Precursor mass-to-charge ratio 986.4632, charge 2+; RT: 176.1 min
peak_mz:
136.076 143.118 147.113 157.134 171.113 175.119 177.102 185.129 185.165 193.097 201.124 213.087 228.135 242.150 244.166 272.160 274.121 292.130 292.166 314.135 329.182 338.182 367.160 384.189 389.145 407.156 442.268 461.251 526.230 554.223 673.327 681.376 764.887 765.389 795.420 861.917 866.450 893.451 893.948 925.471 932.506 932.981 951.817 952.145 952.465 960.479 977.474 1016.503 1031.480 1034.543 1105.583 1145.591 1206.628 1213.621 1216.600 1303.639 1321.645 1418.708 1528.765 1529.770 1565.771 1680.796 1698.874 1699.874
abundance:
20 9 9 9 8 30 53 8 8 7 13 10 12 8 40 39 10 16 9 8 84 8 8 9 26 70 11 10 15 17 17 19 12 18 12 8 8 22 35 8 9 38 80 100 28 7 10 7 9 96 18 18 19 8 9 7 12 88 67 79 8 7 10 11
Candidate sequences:
  [Carbamidomethyl]-FSDFPDTAPAANPVFYR | moderate
Measured neutral mass: 1970.912 Da
Assigned peaks:
mz,ion
136.076,Y immonium
175.119,y1
177.102,a1
274.121,b2-H2O
292.130,b2
314.135,int(PDT)
338.182,y2
389.145,b3-H2O
407.156,b3
526.230,a4
554.223,b4
681.376,y5
795.420,y6
866.450,y7
977.474,p-H2O(2+)
1034.543,y9
1105.583,y10
1206.628,y11
1303.639,y12-H2O
1321.645,y12
1418.708,y13
1565.771,y14
1680.796,y15

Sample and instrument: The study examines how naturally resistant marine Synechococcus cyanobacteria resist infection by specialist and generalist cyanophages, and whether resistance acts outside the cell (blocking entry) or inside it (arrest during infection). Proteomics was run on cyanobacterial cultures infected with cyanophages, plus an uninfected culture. The sample: organism: Synechococcus; treatment: cyanophage infection. Proteolysis was carried out with trypsin. Setup: Q Exactive, HCD.